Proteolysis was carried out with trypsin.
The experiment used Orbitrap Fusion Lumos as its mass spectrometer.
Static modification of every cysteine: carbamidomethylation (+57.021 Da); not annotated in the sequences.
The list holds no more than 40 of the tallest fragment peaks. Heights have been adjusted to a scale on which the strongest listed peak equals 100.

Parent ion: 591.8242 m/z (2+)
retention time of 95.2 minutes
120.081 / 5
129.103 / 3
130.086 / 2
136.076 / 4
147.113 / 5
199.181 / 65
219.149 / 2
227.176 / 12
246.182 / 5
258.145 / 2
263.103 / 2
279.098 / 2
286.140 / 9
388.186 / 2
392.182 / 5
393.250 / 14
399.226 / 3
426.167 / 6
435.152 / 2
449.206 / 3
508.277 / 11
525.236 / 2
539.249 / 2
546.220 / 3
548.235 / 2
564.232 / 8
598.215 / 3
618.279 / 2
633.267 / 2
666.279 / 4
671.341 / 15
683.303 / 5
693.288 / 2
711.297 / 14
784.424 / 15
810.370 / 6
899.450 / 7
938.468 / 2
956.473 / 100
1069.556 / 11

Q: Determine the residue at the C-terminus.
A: K (lysine).

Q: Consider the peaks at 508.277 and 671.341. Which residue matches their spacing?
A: The spacing comes out at 163.064. That corresponds to tyrosine (Y), residue mass 163.063.

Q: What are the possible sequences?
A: LIGDIYDFVK (prob. 99%)

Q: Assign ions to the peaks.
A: 956.473 = y8, 199.181 = a2, 784.424 = y6, 671.341 = y5, 393.250 = y3, 227.176 = b2, 1069.556 = y9, 508.277 = y4, 286.140 = IGD internal, 899.450 = y7, 426.167 = YDF internal, 147.113 = y1, 246.182 = y2, 392.182 = DIY internal, 120.081 = F immonium, 136.076 = Y immonium, 399.226 = b4, 449.206 = GDIY internal, 129.103 = y1-H2O, 263.103 = DF internal, 279.098 = YD internal, 525.236 = YDFV internal, 539.249 = IYDF internal, 130.086 = y1-NH3, 938.468 = y8-H2O

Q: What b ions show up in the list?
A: b2 and b4.

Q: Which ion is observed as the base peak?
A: The identity of the m/z 956.473 peak is y8: the last 8 residues (GDIYDFVK), charge 1+.